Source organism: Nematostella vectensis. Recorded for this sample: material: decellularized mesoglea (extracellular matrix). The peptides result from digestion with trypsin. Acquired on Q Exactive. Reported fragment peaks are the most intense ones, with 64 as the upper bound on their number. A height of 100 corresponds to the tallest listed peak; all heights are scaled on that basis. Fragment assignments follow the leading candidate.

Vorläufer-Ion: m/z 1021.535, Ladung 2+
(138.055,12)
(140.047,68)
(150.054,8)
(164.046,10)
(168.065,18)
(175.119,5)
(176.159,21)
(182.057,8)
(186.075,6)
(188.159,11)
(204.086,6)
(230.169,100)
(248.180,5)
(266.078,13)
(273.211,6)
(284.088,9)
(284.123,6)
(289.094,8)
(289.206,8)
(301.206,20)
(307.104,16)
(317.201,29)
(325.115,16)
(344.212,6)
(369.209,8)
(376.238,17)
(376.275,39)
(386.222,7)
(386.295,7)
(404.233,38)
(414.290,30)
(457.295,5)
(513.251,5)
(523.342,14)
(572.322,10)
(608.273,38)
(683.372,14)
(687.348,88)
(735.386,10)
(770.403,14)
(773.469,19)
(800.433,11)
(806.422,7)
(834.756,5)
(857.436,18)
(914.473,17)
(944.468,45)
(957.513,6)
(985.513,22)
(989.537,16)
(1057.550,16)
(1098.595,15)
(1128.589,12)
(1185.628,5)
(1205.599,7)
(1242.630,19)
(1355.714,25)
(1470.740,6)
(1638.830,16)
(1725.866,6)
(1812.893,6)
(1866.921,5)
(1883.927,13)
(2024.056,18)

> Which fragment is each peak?
230.17 [tag ion], 284.12 [internal-PAD], 289.21 [a(1)], 317.20 [b(1)], 376.24 [a(2)], 376.28 [y(1)], 386.22 [b(2)-H2O], 404.23 [b(2)], 523.34 [y(2)], 572.32 [b(4)], 683.37 [y(3)], 687.35 [b(5)], 770.40 [y(4)], 800.43 [b(6)], 857.44 [y(5)], 914.47 [b(7)], 944.47 [y(6)], 957.51 [a(8)], 985.51 [b(8)], 1057.55 [y(7)], 1098.60 [b(9)], 1128.59 [y(8)], 1185.63 [b(10)], 1242.63 [y(9)], 1355.71 [y(10)], 1470.74 [y(11)], 1638.83 [y(13)], 1725.87 [y(14)]

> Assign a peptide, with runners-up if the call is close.
[TMT6plex]-SSPADINAISSSC[Carbamidomethyl]FK[TMT6plex] [99%]

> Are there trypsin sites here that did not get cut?
Zero missed sites.

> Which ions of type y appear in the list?
y1, y2, y3, y4, y5, y6, y7, y8, y9, y10, y11, y13 and y14.

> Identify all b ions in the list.
b1, b2, b4, b5, b6, b7, b8, b9 and b10.